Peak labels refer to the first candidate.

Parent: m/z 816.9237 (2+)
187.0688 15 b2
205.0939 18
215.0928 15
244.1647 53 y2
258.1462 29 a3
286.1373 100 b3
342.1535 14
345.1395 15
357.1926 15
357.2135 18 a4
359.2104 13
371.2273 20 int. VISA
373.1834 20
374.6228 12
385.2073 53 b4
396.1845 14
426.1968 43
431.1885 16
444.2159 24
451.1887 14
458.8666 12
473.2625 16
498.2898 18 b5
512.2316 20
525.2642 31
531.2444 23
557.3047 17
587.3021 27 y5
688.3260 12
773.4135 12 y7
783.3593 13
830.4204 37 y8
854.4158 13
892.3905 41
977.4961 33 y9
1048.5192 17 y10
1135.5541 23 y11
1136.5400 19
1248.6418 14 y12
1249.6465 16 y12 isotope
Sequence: ADVVISAFGSVLDDPK
Conf.: near certain
Next best: none
Chemical formula: C73H117N17O25; Calculated monoisotopic mass: 1631.8407 Da; Precursor error: -4.8 ppm; Share of listed intensity explained: 52%; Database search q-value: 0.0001; Protein: Dihydropyrimidine dehydrogenase [NADP(+)] (Dpyd, A0A0G2K355); Species: Rattus norvegicus; Observed mass: 1631.833 Da; Order not fixed by the main ion series: A1-D2, S10-V11, L12-D14, P15-K16

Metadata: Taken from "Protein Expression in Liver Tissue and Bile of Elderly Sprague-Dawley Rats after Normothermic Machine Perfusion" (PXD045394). Organism: Rattus norvegicus. Proteins were subjected to digestion with trypsin. The mass spectrometer was impact II.